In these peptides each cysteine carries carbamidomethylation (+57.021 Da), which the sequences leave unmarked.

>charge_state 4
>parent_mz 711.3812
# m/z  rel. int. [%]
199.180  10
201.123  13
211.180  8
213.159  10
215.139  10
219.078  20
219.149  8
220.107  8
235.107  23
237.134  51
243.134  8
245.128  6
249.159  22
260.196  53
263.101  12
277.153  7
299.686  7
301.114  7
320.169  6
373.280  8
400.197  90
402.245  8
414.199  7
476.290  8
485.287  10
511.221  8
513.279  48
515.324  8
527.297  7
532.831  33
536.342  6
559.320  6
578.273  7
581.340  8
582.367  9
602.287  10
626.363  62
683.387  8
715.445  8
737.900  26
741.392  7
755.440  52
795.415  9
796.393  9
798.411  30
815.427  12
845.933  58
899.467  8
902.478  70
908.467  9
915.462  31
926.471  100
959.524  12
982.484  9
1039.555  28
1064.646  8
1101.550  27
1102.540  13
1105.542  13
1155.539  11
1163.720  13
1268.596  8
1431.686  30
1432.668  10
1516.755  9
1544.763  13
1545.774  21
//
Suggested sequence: VHYILN(+0.98)GQILTDERELTFYYLIK
Est. probability: 99%
Chemical formula: C134H204N30O38; Theoretical neutral mass: 2841.4953 Da; Explained intensity: 57%; Bonds covered: 15 of 22; Residues the ladder does not order: V1-H2, E13-Y19
Marked peaks:
m/z 215.139: LT internal
m/z 237.134: b2
m/z 243.134: EL internal
m/z 249.159: YI-CO internal
m/z 260.196: y2
m/z 277.153: YI internal
m/z 301.114: N(+0.98)GQ internal
m/z 373.280: y3
m/z 400.197: b3
m/z 414.199: LN(+0.98)GQ internal
m/z 485.287: a4
m/z 513.279: b4
m/z 527.297: HYIL internal
m/z 536.342: y4
m/z 626.363: b5
m/z 737.900: y11 2+
m/z 741.392: b6
m/z 795.415: y12 2+
m/z 798.411: b7
m/z 845.933: y13 2+
m/z 899.467: b22 3+
m/z 902.478: y14 2+
m/z 908.467: b8-H2O
m/z 926.471: b8
m/z 1039.555: b9

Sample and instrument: The digest was prepared with trypsin.